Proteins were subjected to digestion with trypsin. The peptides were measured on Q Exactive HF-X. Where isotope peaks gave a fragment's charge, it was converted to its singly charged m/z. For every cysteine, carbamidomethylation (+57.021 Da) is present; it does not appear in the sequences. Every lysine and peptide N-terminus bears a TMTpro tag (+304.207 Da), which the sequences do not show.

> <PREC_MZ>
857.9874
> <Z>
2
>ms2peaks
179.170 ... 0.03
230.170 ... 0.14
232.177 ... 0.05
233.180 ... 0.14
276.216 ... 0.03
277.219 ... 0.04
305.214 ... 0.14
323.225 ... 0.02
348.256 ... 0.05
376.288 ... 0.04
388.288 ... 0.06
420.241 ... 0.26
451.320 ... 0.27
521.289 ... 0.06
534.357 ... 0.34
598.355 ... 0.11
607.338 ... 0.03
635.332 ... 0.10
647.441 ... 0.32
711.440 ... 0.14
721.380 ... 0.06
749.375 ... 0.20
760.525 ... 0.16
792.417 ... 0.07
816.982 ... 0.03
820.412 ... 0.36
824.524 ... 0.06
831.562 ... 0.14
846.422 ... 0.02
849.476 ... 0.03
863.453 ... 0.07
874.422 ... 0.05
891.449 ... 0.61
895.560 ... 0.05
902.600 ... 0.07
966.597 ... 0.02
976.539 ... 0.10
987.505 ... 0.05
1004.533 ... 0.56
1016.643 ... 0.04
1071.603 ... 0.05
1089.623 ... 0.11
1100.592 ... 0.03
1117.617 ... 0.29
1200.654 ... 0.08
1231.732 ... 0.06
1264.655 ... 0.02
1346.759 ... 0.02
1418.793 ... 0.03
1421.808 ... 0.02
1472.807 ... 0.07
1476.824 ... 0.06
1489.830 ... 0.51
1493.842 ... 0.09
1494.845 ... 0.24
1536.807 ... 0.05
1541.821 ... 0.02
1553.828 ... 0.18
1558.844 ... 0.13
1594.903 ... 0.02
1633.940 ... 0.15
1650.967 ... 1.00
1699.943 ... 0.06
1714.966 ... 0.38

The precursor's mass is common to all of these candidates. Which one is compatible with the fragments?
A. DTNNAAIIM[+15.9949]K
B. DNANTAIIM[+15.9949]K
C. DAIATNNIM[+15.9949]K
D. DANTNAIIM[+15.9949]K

Chosen: A (DTNNAAIIM[+15.9949]K). b and y ion matches: 15 for A, 11 for B, 7 for C and 11 for D.

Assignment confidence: near certain, 99%
Identified fragments:
m/z 305.21: whole tag
m/z 420.24: b1
m/z 451.32: y1
m/z 521.29: b2
m/z 534.36: y2-CH4SO
m/z 598.36: y2
m/z 607.34: a3
m/z 635.33: b3
m/z 647.44: y3-CH4SO
m/z 711.44: y3
m/z 721.38: a4
m/z 749.38: b4
m/z 760.53: y4-CH4SO
m/z 792.42: a5
m/z 820.41: b5
m/z 824.52: y4
m/z 831.56: y5-CH4SO
m/z 849.48: precursor-NH3++
m/z 863.45: a6
m/z 874.42: b6-NH3
m/z 891.45: b6
m/z 895.56: y5
m/z 902.60: y6-CH4SO
m/z 966.60: y6
m/z 976.54: a7
m/z 987.51: b7-NH3
m/z 1004.53: b7
m/z 1016.64: y7-CH4SO
m/z 1089.62: a8
m/z 1100.59: b8-NH3
m/z 1117.62: b8
m/z 1200.65: b9-CH4SO
m/z 1231.73: y9-CH4SO
m/z 1264.66: b9
m/z 1714.97: precursor